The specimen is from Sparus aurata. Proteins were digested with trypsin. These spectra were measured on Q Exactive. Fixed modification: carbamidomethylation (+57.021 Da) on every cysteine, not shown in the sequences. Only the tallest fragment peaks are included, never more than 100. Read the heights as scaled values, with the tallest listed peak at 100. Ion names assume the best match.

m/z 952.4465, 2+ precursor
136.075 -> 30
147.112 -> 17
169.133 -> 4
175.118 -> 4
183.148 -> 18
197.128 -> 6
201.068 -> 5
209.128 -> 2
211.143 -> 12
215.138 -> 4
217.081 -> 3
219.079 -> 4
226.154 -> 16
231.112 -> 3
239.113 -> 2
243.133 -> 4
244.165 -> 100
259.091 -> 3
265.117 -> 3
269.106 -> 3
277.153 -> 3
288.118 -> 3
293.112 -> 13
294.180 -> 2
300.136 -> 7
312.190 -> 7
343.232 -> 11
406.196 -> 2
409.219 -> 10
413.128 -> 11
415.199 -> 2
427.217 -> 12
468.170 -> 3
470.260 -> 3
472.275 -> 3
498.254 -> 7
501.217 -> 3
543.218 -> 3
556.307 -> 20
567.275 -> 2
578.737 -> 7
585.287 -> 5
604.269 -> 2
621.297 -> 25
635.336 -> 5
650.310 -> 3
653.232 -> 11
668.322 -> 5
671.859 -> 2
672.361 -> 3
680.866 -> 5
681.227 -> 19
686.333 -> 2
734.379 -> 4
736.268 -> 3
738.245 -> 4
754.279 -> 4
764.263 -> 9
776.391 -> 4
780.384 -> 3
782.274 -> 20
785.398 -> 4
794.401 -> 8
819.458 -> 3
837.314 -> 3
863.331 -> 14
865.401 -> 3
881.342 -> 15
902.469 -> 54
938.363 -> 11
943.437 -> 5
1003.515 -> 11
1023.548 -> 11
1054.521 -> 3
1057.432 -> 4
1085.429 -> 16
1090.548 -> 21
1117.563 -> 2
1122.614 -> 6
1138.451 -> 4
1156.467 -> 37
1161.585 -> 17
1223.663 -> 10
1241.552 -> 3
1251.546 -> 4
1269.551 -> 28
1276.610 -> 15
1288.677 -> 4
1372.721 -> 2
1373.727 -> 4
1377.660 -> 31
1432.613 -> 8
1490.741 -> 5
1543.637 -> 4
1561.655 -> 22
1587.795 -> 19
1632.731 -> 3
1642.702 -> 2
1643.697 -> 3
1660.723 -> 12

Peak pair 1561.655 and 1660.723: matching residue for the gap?
Delta = 99.068; match: valine (V) (residue mass 99.068).

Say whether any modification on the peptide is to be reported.
Yes, the following: cyclisation to pyroglutamate on the N-terminus.

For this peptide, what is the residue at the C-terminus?
Lysine, written K.

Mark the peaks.
147.112 → y1 +K
244.165 → y2 +P
343.232 → y3 +V
472.275 → y4 +E
635.336 → y5 +Y
819.458 → y7 +AI
1023.548 → y9 +GF
1122.614 → y10 +V
1223.663 → y11 +T
680.866 → y12 2+ +H
413.128 → b4
681.227 → b6 +MH
782.274 → b7 +T
881.342 → b8 +V
938.363 → b9 +G
1085.429 → b10 +F
543.218 → b10 2+
1156.467 → b11 +A
578.737 → b11 2+
1269.551 → b12 +I
1432.613 → b13 +Y
1561.655 → b14 +E
1660.723 → b15 +V
226.154 → y2-H2O
671.859 → y12-H2O 2+
764.263 → b7-H2O
863.331 → b8-H2O
1138.451 → b11-H2O
1251.546 → b12-H2O
1543.637 → b14-H2O
1642.702 → b15-H2O
1643.697 → b15-NH3
653.232 → a6
754.279 → a7
1057.432 → a10
1241.552 → a12
1632.731 → a15
943.437 → precursor-H2O 2+
169.133 → internal VP-CO
197.128 → internal VP
239.113 → internal HT
265.117 → internal YE-CO
269.106 → internal MH
277.153 → internal IY
293.112 → internal YE
406.196 → internal IYE
136.075 → immonium Y
672.361 → y12-H2O 2+ iso1

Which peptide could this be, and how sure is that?
[-17.0265]-QGEDMHTVGFAIYEVPK [almost certain, 99%]

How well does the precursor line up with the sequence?
Theoretical m/z 952.4484; mass error -2.0 ppm.

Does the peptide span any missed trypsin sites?
No, none.

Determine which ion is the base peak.
m/z 244.165 represents y2, namely the last 2 residues (PK), charge 1+.